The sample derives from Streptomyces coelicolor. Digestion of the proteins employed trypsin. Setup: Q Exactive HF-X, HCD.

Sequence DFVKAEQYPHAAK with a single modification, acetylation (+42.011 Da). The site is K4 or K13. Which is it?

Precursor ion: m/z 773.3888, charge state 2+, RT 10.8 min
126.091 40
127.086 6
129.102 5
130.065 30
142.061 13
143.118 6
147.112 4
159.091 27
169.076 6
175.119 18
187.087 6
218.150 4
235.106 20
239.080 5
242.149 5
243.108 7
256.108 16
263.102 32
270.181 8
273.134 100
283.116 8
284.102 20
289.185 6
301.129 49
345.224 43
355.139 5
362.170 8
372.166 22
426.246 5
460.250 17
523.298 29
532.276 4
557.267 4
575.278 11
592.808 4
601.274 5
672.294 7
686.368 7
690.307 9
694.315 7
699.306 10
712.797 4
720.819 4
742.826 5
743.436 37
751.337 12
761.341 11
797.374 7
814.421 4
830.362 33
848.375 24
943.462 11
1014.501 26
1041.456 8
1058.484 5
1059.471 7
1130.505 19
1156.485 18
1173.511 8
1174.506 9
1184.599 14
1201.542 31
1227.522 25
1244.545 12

The modification lies on K4, hence DFVK(+42.01)AEQYPHAAK. What is seen for y(5) at 523.298, y(8) at 943.462 and y(9) at 1014.501 fits K4 and does not fit K13.

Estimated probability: 0.99
Ions assigned: 126.091 -> immonium K(ac)-NH3, 129.102 -> y(1)-H2O, 143.118 -> immonium K(ac), 147.112 -> y(1), 218.150 -> y(2), 235.106 -> a(2), 263.102 -> b(2), 289.185 -> y(3), 362.170 -> b(3), 426.246 -> y(4), 523.298 -> y(5), 532.276 -> b(4), 592.808 -> y(10)++, 686.368 -> y(6), 814.421 -> y(7), 943.462 -> y(8), 1014.501 -> y(9), 1184.599 -> y(10)